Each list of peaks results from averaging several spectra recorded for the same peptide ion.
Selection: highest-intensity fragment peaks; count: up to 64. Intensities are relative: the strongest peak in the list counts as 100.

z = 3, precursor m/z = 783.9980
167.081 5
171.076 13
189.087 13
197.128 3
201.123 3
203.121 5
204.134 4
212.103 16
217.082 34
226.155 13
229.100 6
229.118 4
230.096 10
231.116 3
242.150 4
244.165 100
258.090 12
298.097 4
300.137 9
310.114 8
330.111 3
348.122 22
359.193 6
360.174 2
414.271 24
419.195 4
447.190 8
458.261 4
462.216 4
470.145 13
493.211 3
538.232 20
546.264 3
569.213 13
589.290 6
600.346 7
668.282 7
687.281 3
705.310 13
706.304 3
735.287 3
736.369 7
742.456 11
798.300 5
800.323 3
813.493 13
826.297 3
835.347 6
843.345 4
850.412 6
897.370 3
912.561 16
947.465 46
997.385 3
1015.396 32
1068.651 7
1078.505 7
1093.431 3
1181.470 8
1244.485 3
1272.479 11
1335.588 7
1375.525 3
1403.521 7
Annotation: [(244.165, "y2"), (947.465, "y8"), (217.082, "b2"), (1015.396, "b9"), (348.122, "b3"), (212.103, "int PN"), (470.145, "int C(cam)HGD"), (189.087, "a2"), (226.155, "y2-H2O"), (258.090, "int PC(cam)"), (1272.479, "b11"), (230.096, "int PC(cam)-CO"), (310.114, "int HGD"), (447.190, "b4"), (1403.521, "b12"), (736.369, "y6"), (668.282, "y17^3"), (1335.588, "y11"), (1078.505, "y9"), (359.193, "y3"), (229.100, "int MP"), (850.412, "y7"), (203.121, "int MV-CO"), (298.097, "int C(cam)H"), (458.261, "y4"), (419.195, "a4"), (843.345, "b7"), (546.264, "b5"), (1093.431, "b19-H2O^2"), (231.116, "int MV"), (997.385, "b9-H2O"), (1375.525, "a12"), (493.211, "int FMVD"), (330.111, "b3-H2O"), (1244.485, "a11"), (360.174, "y6-NH3^2")]
Top hit: TDMVVC(cam)HGDPC(cam)MPNFMVDPK (confidence 99%)
PTMs: carbamidomethylation on C6 and carbamidomethylation on C11; Molecular formula: C98H152N26O31S5; Matched intensity: 67%; Cleavages seen: 13 of 19

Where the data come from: The sample was taken from Escherichia coli. Frag. method: HCD.